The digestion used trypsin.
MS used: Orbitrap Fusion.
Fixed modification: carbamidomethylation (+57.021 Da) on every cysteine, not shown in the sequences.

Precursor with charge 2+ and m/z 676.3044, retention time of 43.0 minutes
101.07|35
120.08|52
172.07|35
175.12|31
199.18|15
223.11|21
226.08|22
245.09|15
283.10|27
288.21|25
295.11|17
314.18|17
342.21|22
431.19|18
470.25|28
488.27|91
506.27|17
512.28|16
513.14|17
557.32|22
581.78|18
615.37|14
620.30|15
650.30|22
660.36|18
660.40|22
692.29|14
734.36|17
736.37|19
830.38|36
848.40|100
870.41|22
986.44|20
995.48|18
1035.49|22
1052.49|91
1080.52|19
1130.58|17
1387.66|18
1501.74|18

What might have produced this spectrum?
GNQGFNNNW(diox)LR - high

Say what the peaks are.
- y6, 848.40
- y8, 1052.49
- y3-H2O, 488.27
- immonium F, 120.08
- immonium Q, 101.07
- b2, 172.07
- y1, 175.12
- b3-NH3, 283.10
- y2, 288.21
- y7, 995.48
- y3, 506.27
- y5, 734.36

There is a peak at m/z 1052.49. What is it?
That's y8 at m/z 1052.49, in other words the last 8 residues (GFNNNWLR), charge 1+.

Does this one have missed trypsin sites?
No.

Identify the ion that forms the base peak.
At m/z 848.40 the ion is y6, which denotes the last 6 residues (NNNWLR), charge 1+.

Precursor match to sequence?
By calculation the m/z is 676.3105, which means an error of -9.1 ppm.